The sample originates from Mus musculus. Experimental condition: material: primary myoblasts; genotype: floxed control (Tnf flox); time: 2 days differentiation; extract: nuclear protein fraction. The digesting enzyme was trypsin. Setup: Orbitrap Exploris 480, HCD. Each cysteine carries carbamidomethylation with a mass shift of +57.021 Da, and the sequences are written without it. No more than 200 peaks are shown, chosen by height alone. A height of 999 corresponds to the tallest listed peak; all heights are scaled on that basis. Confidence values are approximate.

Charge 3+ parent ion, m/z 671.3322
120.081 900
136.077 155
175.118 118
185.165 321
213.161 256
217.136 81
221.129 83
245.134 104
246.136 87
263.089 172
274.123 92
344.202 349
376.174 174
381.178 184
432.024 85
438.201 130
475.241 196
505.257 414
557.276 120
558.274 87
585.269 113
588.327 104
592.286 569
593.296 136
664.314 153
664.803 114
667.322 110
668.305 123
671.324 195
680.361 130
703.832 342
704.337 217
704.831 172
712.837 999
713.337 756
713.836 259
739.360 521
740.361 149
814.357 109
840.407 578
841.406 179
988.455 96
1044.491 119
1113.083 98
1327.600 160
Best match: VLMMLPPGEGFTFSGICR
Posterior probability: 99%
Other contenders: nothing close
Modifications: only the fixed ones; Theoretical neutral mass: 2010.9729 Da; Explained intensity: 82%; Bonds covered: 11 of 17; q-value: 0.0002; Protein: Polynucleotide 5'-hydroxyl-kinase NOL9 (Nol9, Q3TZX8); Position in protein: 143-160; Species: Mus musculus; Residues the ladder does not order: V1-L2, P7-E9, G10-F11, G15-C17
Identified fragments: y1 +R = 175.118, y4 +GIC = 505.257, y5 +S = 592.286, y6 +F = 739.360, y7 +T = 840.407, y9 +GF = 1044.491, y12 +PGE = 1327.600, y12(2+) = 664.314, y13(2+) +P = 712.837, b2 +VL = 213.161, b3 +M = 344.202, b4 +M = 475.241, b5 +L = 588.327, y13-H2O(2+) = 703.832, a2 = 185.165, internal LM-CO = 217.136, internal LM = 245.134, internal MM = 263.089, internal IC = 274.123, internal LMM = 376.174, internal PPGE = 381.178, internal PPGEG = 438.201, internal PPGEGF = 585.269, imm F = 120.081, y13-H2O(2+) isotope = 704.337, y13(2+) isotope = 713.337, y13(2+) 2nd isotope = 713.836, y6 isotope = 740.361, y7 isotope = 841.406